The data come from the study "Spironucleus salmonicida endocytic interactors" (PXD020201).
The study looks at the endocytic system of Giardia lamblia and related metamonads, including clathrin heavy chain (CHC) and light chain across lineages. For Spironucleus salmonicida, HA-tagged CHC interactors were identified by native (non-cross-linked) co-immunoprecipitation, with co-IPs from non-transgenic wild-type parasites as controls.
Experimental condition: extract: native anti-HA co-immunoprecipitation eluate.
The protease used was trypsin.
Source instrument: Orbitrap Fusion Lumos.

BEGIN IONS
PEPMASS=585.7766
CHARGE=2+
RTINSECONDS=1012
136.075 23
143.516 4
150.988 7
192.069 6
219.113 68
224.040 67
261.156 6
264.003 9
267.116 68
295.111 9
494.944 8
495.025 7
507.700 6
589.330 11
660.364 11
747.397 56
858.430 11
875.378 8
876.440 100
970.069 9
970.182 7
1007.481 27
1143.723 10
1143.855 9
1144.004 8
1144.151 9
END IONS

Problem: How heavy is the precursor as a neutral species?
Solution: Multiplying (m/z − 1.00728) by 2 gives a neutral mass of 1169.539 Da.

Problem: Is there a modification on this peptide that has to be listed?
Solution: Nope.

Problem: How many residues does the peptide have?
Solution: Peptide length = 10 residues.

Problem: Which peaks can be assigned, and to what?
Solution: y2 +NK (261.156), y5 +SQL (589.330), y6 +A (660.364), y7 +S (747.397), y8 +E (876.440), y9 +M (1007.481), b2 +YM (295.111), y8-18 (858.430), a2 (267.116), Y immonium (136.075)

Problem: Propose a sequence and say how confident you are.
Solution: YMESASQLNK
Match confidence: confident, 99%

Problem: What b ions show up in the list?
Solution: b2.